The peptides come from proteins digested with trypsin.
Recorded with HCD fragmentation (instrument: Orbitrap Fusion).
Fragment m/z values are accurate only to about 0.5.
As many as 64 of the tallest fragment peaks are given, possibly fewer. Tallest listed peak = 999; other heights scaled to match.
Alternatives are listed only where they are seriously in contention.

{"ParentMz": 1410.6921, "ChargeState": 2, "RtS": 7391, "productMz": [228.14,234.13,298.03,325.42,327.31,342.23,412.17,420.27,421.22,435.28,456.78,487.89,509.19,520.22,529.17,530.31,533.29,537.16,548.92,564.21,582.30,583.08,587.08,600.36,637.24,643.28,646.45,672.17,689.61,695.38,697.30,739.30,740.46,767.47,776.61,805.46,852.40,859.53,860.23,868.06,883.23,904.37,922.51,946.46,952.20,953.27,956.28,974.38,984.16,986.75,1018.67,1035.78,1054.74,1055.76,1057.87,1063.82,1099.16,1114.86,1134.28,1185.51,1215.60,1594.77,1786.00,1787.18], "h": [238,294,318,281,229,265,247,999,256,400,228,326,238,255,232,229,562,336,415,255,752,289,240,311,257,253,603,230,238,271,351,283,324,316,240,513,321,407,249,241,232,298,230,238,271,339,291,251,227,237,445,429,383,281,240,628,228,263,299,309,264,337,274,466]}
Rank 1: FFGDDLPDQPAQPFEGLGSGVIIN(+0.98)ASK
Conf.: 0.75
Alternative assignments: none
Labelled peaks: {"234.13": "y2", "420.27": "y4", "421.22": "y4 M+1", "533.29": "y5", "564.21": "b5-H2O", "582.30": "b5", "646.45": "y6", "695.38": "b6", "697.30": "y14(2+)", "946.46": "y10", "1063.82": "y21(2+)", "1185.51": "b11-H2O", "1786.00": "y18"}